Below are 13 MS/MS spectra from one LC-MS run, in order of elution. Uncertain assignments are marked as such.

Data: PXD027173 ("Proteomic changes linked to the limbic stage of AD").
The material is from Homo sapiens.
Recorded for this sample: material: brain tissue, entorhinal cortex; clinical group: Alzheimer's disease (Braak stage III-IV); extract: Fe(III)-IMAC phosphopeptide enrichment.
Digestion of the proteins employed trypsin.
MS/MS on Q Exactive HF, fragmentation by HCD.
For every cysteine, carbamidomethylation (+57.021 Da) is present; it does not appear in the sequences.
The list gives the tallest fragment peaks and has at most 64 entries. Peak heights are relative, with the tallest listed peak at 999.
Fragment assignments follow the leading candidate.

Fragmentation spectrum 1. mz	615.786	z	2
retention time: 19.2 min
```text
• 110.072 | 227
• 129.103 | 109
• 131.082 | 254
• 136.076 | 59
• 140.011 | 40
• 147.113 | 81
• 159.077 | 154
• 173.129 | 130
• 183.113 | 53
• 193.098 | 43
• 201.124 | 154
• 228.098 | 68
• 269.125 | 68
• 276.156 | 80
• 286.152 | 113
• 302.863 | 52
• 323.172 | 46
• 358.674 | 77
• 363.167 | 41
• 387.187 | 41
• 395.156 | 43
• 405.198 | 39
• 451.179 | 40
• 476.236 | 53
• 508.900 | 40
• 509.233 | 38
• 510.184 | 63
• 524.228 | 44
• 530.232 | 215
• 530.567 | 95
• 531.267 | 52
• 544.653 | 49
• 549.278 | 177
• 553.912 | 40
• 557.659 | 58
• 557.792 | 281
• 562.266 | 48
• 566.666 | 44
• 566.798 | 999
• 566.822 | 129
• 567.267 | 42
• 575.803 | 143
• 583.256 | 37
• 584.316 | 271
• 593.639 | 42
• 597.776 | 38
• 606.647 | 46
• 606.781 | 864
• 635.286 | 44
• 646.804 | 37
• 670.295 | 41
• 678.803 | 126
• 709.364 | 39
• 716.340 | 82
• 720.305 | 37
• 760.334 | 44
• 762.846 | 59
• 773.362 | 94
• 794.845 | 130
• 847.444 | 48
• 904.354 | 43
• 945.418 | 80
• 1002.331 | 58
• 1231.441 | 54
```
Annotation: {"y6": 584.316, "y9": 945.418, "b2": 286.152, "y9-98": 847.444, "b2-17": 269.125, "b5-98": 549.278, "precursor-98^2": 566.798, "precursor-18^2": 606.781, "PGPA internal": 323.172}
Proposed peptide: ERPPS[Phospho]PGPASR, probability 60%; alternatively none of these, probability 40%

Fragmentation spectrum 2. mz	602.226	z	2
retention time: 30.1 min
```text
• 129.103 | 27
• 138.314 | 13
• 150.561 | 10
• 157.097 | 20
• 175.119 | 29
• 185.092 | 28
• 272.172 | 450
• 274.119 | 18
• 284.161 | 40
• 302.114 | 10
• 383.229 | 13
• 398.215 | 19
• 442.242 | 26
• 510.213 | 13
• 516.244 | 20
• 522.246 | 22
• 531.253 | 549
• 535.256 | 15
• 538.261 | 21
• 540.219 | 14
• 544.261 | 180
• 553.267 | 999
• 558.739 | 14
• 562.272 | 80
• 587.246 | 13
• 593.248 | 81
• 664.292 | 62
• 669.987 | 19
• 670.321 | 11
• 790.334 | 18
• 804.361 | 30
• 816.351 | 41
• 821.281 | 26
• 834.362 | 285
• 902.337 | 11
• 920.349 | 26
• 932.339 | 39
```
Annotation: {"y1": 175.119, "y9": 902.337, "b2": 302.114, "y9-98": 804.361, "a2": 274.119}
Proposed peptide: DWGS[Phospho]SSGSQGR, probability 35%; alternatively DWGSS[Phospho]SGSQGR, probability 10%; alternatively DWGSSS[Phospho]GSQGR, probability 5%; alternatively DWGSSSGS[Phospho]QGR, probability 5%; alternatively none of these, probability 45%
Localization is not certain.

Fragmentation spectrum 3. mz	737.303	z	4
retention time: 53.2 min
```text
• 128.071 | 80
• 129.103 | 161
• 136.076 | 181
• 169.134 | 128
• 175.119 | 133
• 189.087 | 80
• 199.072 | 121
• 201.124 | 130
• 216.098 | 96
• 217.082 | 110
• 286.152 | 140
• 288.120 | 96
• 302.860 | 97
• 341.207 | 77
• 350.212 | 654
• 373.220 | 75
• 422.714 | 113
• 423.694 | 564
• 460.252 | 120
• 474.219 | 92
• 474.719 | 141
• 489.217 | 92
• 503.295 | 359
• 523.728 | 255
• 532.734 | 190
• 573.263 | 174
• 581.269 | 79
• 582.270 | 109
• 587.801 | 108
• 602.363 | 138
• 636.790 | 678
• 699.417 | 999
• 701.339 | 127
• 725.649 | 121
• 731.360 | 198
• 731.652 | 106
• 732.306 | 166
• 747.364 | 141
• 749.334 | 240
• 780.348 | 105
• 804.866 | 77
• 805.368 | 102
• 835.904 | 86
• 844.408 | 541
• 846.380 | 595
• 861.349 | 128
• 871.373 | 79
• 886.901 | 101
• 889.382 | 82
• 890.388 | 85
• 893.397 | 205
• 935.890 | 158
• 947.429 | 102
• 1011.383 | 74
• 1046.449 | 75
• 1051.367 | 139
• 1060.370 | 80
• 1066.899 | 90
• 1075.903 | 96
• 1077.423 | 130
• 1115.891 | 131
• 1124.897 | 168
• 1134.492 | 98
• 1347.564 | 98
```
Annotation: {"y1": 175.119, "y4": 503.295, "y5": 602.363, "y6": 699.417, "y6^2": 350.212, "b6": 732.306, "b7": 861.349, "b9": 1077.423, "y6-18^2": 341.207, "y14-98^2": 804.866, "b17-17^2": 1051.367, "Y immonium": 136.076, "y14-98^2 iso1": 805.368}
Proposed peptide: KDEETEESEYDS[Phospho]EHENSEPVTNIR, probability 45%; alternatively KDEETEESEYDSEHENS[Phospho]EPVTNIR, probability 40%
Localization is not certain.

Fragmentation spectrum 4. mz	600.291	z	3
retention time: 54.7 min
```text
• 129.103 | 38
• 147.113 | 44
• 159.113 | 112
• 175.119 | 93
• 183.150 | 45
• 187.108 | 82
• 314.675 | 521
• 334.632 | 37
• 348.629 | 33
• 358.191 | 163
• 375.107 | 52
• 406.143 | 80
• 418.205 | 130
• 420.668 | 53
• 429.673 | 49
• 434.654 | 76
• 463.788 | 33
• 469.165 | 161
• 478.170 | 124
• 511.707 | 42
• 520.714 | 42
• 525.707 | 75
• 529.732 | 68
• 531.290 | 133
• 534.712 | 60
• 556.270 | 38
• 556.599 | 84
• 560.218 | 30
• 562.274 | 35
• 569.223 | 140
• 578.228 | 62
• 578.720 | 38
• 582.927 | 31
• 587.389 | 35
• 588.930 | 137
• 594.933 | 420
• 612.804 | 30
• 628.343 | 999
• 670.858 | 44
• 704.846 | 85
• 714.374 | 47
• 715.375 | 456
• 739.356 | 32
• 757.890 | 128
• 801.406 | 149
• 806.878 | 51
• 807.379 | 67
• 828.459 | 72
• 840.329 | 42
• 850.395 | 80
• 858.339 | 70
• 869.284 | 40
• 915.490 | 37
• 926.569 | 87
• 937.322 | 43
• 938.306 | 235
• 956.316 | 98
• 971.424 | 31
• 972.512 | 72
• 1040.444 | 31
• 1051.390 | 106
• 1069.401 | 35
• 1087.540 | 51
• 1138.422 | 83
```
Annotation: {"y1": 147.113, "y5": 587.389, "y8": 926.569, "y8^2": 463.788, "y14^2": 806.878, "y15^2": 850.395, "b2": 187.108, "y1-18": 129.103, "y12-98^2": 670.858, "y13-98^2": 714.374, "y14-98^2": 757.890, "y15-98^2": 801.406, "a2": 159.113, "y14^2 iso1": 807.379}
Proposed peptide: VSSSSES[Phospho]EPELAQLKK, probability 45%; alternatively VSSSS[Phospho]ESEPELAQLKK, probability 40%; alternatively none of these, probability 15%
Localization is not certain.

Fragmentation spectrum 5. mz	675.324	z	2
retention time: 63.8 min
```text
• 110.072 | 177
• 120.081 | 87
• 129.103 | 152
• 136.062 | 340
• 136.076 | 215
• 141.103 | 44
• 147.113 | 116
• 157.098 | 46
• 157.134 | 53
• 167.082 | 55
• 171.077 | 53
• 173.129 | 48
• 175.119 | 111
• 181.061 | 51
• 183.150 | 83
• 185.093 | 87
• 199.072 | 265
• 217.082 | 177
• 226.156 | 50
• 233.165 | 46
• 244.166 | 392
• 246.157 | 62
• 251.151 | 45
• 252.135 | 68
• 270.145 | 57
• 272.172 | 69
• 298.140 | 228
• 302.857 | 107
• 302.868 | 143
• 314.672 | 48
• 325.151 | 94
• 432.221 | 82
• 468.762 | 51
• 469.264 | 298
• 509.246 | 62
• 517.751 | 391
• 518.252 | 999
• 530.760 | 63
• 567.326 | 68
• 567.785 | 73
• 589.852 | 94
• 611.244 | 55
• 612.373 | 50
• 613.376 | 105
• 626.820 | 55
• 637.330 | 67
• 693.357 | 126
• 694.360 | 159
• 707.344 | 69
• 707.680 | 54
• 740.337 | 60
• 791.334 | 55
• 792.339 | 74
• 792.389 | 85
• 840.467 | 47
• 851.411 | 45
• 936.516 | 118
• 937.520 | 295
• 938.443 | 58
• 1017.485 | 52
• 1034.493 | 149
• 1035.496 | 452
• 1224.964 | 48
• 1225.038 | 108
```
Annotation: {"y1": 147.113, "y2": 244.166, "y6": 612.373, "y10": 1034.493, "y10^2": 517.751, "b2": 217.082, "y1-18": 129.103, "y2-18": 226.156, "y10-98": 936.516, "y10-98^2": 468.762, "b2-18": 199.072, "b3-18": 298.140}
Proposed peptide: ESVPSAS[Phospho]PTGIPK, probability 60%; alternatively ESVPS[Phospho]ASPTGIPK, probability 30%
Localization is not certain.

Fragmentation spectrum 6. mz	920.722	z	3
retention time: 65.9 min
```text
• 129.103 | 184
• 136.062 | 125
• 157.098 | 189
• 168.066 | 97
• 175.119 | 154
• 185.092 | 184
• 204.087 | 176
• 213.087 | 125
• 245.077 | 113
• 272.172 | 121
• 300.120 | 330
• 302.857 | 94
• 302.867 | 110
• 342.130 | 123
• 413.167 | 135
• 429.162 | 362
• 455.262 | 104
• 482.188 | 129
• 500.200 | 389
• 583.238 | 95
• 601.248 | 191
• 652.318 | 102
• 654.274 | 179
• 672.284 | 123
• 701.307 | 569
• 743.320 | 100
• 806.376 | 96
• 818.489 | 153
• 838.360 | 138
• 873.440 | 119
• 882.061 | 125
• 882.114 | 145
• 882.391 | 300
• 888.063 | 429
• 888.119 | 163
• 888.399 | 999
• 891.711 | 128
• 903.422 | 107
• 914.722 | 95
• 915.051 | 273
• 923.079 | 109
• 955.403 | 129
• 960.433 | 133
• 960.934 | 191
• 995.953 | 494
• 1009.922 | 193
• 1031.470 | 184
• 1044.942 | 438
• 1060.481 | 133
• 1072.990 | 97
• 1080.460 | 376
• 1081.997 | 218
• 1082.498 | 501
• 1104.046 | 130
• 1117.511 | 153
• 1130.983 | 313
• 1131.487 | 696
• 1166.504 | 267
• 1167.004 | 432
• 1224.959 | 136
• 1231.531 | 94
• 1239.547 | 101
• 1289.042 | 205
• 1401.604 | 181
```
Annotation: {"y1": 175.119, "y18^2": 1044.942, "y19^2": 1080.460, "y20^2": 1130.983, "y21^2": 1166.504, "y24^3": 891.711, "b2": 185.092, "b3": 300.120, "b4": 429.162, "b5": 500.200, "b6": 601.248, "b7": 672.284, "b8": 743.320, "y17-98^2": 960.433, "y18-98^2": 995.953, "y19-98^2": 1031.470, "y20-98^2": 1081.997, "y21-98^2": 1117.511, "y23-98^2": 1239.547, "b5-18": 482.188, "b6-18": 583.238, "b7-18": 654.274, "a2": 157.098, "precursor-98^3": 888.063, "precursor-18^3": 914.722, "precursor-17^3": 915.051, "PD internal": 213.087, "DE internal": 245.077, "PDE internal": 342.130, "PDEA internal": 413.167, "precursor-98^3 iso1": 888.399, "y17-98^2 iso1": 960.934, "y20-98^2 iso1": 1082.498, "y20^2 iso1": 1131.487, "y21^2 iso1": 1167.004}
Proposed peptide: SPDEATAADQESEDDLSASRTS[Phospho]LER, probability 20%; alternatively SPDEATAADQESEDDLSAS[Phospho]RTSLER, probability 20%; alternatively SPDEATAADQESEDDLS[Phospho]ASRTSLER, probability 20%; alternatively SPDEATAADQES[Phospho]EDDLSASRTSLER, probability 15%; alternatively none of these, probability 25%
Localization is not certain.

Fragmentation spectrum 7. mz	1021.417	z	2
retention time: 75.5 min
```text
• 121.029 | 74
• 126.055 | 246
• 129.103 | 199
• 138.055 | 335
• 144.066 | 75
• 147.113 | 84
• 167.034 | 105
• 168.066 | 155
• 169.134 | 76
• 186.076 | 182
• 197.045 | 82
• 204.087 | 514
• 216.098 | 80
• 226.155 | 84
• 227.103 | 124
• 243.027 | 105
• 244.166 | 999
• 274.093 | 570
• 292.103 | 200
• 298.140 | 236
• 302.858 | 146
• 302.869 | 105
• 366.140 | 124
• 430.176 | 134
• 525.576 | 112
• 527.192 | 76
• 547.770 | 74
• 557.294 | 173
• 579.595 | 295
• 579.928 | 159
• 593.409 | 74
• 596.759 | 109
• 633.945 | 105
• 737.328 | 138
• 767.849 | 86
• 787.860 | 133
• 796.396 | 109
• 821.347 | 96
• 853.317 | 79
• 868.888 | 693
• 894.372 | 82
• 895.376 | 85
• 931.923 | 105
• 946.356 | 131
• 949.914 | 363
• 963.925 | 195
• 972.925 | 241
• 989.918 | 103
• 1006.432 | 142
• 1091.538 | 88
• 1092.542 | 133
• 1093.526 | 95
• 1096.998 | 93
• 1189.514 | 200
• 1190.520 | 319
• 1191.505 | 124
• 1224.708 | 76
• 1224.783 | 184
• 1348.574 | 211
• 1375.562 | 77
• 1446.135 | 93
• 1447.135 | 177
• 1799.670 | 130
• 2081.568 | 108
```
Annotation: {"y1": 147.113, "y2": 244.166, "y5": 557.294, "y7": 821.347, "y11": 1189.514, "b8": 853.317, "y1-18": 129.103, "y2-18": 226.155, "y11-98": 1091.538}
Proposed peptide: M[Oxidation]GPSSS[Phospho]PIPSPSPS[Phospho]PTDPK, probability 60%; alternatively M[Oxidation]GPS[Phospho]SSPIPSPSPS[Phospho]PTDPK, probability 15%; alternatively M[Oxidation]GPSS[Phospho]SPIPSPSPS[Phospho]PTDPK, probability 10%; alternatively none of these, probability 15%
Localization is not certain.

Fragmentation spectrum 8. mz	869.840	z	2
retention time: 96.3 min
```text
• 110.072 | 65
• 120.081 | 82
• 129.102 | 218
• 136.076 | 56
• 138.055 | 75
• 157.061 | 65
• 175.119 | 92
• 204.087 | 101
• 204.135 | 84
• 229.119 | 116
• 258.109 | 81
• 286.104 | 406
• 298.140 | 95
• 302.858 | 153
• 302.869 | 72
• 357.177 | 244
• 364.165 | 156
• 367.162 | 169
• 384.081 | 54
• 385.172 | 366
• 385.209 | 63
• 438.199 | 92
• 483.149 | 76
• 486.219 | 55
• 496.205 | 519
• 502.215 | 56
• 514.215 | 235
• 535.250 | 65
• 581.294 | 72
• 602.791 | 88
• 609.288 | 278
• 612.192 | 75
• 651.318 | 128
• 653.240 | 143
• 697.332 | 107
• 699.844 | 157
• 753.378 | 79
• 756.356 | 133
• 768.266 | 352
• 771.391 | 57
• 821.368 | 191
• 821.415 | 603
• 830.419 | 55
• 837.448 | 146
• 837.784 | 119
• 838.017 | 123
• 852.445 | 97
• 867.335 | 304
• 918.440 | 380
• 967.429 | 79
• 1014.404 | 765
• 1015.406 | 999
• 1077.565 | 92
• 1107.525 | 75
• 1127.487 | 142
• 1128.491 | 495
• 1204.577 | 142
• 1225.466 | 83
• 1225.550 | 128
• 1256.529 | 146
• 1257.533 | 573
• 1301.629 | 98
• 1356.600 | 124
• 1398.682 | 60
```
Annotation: {"y2": 204.135, "y3": 364.165, "y5": 653.240, "y6": 768.266, "y7": 867.335, "y8": 1014.404, "y9": 1127.487, "y10": 1256.529, "b3": 384.081, "b4": 483.149, "b5": 612.192, "y1-18": 129.102, "b2-98": 157.061, "b3-98": 286.104, "b4-98": 385.172, "b5-98": 514.215, "F immonium": 120.081}
Proposed peptide: S[Phospho]SEVEIFVDCECGK, probability 55%; alternatively SS[Phospho]EVEIFVDCECGK, probability 45%
Localization is not certain.

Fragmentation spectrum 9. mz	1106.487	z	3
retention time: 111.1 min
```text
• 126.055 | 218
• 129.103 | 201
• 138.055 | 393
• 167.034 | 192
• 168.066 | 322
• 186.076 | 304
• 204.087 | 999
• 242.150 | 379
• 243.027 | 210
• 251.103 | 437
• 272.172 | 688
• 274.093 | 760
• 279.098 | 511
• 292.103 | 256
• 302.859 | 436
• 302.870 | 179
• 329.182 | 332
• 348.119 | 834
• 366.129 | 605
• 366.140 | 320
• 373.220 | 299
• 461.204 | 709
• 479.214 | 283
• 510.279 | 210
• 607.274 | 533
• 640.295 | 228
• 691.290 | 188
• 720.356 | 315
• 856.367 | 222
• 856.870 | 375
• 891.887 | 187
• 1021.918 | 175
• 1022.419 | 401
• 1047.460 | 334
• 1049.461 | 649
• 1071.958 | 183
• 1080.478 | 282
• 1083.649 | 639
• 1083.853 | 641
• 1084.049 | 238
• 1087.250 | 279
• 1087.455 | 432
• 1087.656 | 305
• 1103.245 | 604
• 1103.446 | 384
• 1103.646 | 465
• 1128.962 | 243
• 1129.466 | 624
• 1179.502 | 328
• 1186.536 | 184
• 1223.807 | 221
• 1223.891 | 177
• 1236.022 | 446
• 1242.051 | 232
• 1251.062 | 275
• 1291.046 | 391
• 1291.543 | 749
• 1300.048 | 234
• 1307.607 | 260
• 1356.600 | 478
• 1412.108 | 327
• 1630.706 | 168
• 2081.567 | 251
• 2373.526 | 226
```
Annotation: {"y2": 272.172, "y3": 373.220, "y4": 510.279, "y14^2": 856.367, "y17^2": 1021.918, "y19^2": 1128.962, "b2": 279.098, "b3": 366.129, "b4": 479.214, "b5": 607.274, "b6": 720.356, "y21-98^2": 1186.536, "y22-17^2": 1291.046, "b3-18": 348.119, "b4-18": 461.204, "a2": 251.103, "SLQ internal": 329.182, "y14^2 iso1": 856.870, "y17^2 iso1": 1022.419, "y19^2 iso1": 1129.466, "y22-17^2 iso1": 1291.543}
Proposed peptide: DYSLQIQNVDVTDDGPYTCS[Phospho]VQTQHTPR, probability 40%; alternatively DYSLQIQNVDVTDDGPYTCSVQT[Phospho]QHTPR, probability 35%; alternatively DYSLQIQNVDVTDDGPYT[Phospho]CSVQTQHTPR, probability 10%; alternatively none of these, probability 15%
Localization is not certain.

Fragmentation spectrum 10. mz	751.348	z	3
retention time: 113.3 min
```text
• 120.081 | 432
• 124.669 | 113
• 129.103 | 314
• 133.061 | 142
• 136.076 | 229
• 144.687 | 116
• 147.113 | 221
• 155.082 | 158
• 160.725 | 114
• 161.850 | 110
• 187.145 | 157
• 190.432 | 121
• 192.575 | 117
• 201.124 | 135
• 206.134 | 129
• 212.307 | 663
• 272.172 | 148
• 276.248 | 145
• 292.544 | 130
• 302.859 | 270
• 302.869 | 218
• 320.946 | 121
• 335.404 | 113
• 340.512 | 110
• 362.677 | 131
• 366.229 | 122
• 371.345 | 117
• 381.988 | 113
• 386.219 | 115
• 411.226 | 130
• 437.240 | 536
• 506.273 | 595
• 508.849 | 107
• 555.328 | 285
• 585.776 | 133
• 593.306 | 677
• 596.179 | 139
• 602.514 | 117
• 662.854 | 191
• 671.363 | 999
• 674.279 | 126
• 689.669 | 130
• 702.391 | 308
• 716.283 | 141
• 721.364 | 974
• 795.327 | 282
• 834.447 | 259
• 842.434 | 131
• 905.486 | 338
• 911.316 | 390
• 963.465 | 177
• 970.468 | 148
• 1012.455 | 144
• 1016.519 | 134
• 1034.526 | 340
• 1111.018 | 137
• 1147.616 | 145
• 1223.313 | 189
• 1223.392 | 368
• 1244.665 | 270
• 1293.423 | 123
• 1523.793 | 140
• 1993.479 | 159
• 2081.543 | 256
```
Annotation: {"y4": 506.273, "y5": 593.306, "y6": 721.364, "y7": 834.447, "y8": 905.486, "y9": 1034.526, "y10": 1147.616, "y11": 1244.665, "y12^2": 671.363, "b9": 911.316, "y9-18": 1016.519, "y12-17^2": 662.854, "PLEA internal": 411.226, "PPLE internal": 437.240, "F immonium": 120.081}
Proposed peptide: EASS[Phospho]PSSANPPLEALQSPSFR, probability 60%; alternatively EAS[Phospho]SPSSANPPLEALQSPSFR, probability 10%; alternatively EASSPS[Phospho]SANPPLEALQSPSFR, probability 10%; alternatively EASSPSS[Phospho]ANPPLEALQSPSFR, probability 5%
Localization is not certain.

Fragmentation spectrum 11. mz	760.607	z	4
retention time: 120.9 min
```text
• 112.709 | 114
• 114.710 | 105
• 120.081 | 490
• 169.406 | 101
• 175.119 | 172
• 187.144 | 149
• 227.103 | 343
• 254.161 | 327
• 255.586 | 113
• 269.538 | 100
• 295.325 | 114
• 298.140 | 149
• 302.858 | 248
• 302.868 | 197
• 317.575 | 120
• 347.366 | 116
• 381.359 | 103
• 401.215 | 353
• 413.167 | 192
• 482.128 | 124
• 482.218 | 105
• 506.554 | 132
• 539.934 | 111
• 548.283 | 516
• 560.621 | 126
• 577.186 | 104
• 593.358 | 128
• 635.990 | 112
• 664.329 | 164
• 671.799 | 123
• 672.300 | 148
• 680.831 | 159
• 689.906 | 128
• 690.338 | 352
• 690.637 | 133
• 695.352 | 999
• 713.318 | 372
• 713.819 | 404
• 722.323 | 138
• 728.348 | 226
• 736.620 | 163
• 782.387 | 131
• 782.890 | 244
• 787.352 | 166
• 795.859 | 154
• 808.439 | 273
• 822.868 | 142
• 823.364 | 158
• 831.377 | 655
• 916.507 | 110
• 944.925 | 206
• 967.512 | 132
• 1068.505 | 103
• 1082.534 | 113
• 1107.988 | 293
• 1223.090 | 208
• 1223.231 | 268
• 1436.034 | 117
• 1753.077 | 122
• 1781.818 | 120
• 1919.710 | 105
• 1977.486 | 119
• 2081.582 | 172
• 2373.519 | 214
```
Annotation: {"y1": 175.119, "y3": 401.215, "y4": 548.283, "y5": 695.352, "y6": 808.439, "b2": 254.161, "b12^2": 671.799, "b13^2": 722.323, "b14^2": 795.859, "b15^2": 831.377, "y12-18^2": 680.831, "b13-18^2": 713.318, "b14-17^2": 787.352, "b15-98^2": 782.387, "b15-17^2": 822.868, "PE internal": 227.103, "APE internal": 298.140, "PEAD internal": 413.167, "F immonium": 120.081, "b12^2 iso1": 672.300, "b13-18^2 iso1": 713.819, "b15-98^2 iso1": 782.890, "b15-17^2 iso1": 823.364}
Proposed peptide: RPSGSQHS[Phospho]PSLQTFAPEADGTIFFPER, probability 55%; alternatively RPS[Phospho]GSQHSPSLQTFAPEADGTIFFPER, probability 15%; alternatively RPSGS[Phospho]QHSPSLQTFAPEADGTIFFPER, probability 15%; alternatively none of these, probability 15%
Localization is not certain.

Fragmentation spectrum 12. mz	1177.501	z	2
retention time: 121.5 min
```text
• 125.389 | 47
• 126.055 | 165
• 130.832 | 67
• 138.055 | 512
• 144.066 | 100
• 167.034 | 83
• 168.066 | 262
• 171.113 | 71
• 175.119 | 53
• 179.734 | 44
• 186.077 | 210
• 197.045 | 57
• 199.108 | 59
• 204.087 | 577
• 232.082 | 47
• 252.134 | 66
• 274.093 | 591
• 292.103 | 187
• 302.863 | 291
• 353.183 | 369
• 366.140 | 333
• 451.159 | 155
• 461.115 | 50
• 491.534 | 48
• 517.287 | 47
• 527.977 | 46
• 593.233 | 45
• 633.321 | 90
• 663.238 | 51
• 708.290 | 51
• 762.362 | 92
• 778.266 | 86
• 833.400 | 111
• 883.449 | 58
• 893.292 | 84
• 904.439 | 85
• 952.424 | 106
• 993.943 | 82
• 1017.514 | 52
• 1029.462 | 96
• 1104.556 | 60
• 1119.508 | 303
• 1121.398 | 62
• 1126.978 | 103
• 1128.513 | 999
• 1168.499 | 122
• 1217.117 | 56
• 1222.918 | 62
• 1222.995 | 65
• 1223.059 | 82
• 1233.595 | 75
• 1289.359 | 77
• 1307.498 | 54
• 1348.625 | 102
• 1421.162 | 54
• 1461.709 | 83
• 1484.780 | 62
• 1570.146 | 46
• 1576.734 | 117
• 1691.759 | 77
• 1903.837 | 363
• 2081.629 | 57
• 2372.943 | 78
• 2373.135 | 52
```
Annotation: {"y1": 175.119, "y5": 633.321, "y6": 762.362, "y7": 833.400, "y8": 904.439, "y9": 1017.514, "y10": 1104.556, "y11": 1233.595, "y12": 1348.625, "y13": 1461.709, "y14": 1576.734, "y15": 1691.759, "y17": 1903.837, "y17^2": 952.424, "y20^2": 1126.978, "b2": 199.108, "b4": 451.159, "b6": 663.238, "b7": 778.266, "b8": 893.292, "b10": 1121.398, "y18-98^2": 993.943, "y19-98^2": 1029.462, "b3-18": 252.134, "b4-98": 353.183, "a2": 171.113, "precursor-98^2": 1128.513, "precursor-18^2": 1168.499}
Proposed peptide: TPAT[Phospho]PDDDLDESLAAEESELR, probability 98%
Share of listed intensity explained: 44%; Cleavages seen: 15 of 20

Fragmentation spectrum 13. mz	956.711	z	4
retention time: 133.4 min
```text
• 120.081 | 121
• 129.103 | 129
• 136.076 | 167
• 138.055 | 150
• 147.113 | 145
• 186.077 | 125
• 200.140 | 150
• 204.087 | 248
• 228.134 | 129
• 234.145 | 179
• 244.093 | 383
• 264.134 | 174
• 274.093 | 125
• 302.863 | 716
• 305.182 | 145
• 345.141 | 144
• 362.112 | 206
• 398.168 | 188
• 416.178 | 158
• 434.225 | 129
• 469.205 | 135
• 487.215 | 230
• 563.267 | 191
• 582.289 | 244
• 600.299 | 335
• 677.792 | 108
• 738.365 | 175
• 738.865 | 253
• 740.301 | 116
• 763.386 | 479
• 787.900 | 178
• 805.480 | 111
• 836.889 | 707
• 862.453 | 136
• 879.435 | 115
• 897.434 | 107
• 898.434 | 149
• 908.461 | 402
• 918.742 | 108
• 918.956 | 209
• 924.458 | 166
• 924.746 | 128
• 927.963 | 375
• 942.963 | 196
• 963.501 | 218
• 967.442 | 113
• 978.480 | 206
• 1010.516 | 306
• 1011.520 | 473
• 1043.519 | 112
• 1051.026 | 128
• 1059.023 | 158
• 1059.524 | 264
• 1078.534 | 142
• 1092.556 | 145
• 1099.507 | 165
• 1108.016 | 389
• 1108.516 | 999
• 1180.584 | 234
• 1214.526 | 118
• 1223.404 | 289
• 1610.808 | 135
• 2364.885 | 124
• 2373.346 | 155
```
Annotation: {"y1": 147.113, "y2": 234.145, "y3": 305.182, "y4": 434.225, "y5": 563.267, "y7": 763.386, "y8": 862.453, "y9": 963.501, "y14^2": 738.365, "y18^2": 967.442, "y21^2": 1108.016, "b2": 244.093, "b3": 345.141, "b4": 416.178, "b5": 487.215, "b6": 600.299, "y1-18": 129.103, "y21-98^2": 1059.023, "y21-17^2": 1099.507, "b4-18": 398.168, "b5-18": 469.205, "b6-18": 582.289, "PPS[Phospho] internal": 362.112, "y14^2 iso1": 738.865, "y21-98^2 iso1": 1059.524, "y21^2 iso1": 1108.516}
Proposed peptide: DQTAALPLAAEETANLPPSPPPS[Phospho]PASEQTVTVEEASK, probability 70%; alternatively DQTAALPLAAEETANLPPS[Phospho]PPPSPASEQTVTVEEASK, probability 15%; alternatively none of these, probability 15%
Localization is not certain.